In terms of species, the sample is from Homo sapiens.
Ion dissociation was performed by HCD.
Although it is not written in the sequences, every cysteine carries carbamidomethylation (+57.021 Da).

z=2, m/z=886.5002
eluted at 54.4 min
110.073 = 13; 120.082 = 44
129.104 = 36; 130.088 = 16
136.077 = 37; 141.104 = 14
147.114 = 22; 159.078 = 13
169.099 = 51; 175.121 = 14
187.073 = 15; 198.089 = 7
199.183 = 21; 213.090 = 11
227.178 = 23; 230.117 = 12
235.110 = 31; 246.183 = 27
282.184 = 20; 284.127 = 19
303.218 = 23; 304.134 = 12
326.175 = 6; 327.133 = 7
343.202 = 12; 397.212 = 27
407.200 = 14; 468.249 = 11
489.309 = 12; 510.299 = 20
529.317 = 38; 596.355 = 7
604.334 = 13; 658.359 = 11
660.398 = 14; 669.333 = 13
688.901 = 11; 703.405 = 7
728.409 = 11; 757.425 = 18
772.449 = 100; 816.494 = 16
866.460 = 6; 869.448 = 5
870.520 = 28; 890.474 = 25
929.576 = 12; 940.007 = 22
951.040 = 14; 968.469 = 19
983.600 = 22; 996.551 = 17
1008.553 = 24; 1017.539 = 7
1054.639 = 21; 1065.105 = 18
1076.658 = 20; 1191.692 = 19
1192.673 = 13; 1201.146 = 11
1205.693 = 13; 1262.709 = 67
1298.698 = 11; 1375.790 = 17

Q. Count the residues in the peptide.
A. Residue count: 16.

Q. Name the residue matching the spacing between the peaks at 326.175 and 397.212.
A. Subtraction gives 71.037, which matches the residue mass of alanine (A) (71.037).

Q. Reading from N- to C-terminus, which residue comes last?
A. K = lysine.

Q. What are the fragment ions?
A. 772.449 = y14++, 1262.709 = y11, 120.082 = F immonium, 129.104 = y1-H2O, 246.183 = y2, 397.212 = b4, 147.114 = y1, 1076.658 = y9, 510.299 = b5, 282.184 = internal PAI, 284.127 = internal DPA, 1375.790 = y12, 130.088 = y1-NH3, 816.494 = y7, 1205.693 = y10, 604.334 = y5, 929.576 = y8, 343.202 = y3-H2O, 489.309 = y4, 468.249 = internal PAIGE, 703.405 = y6, 326.175 = b3

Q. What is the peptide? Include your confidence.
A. LDPAIGEFILVDKDVK
P(correct): 99%

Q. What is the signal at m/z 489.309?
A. The ion observed at m/z 489.309 is y4. It represents the last 4 residues (KDVK), charge 1+.

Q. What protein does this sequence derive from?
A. Fructose-1,6-bisphosphatase 1 (FBP1, P09467), residues 187 to 202.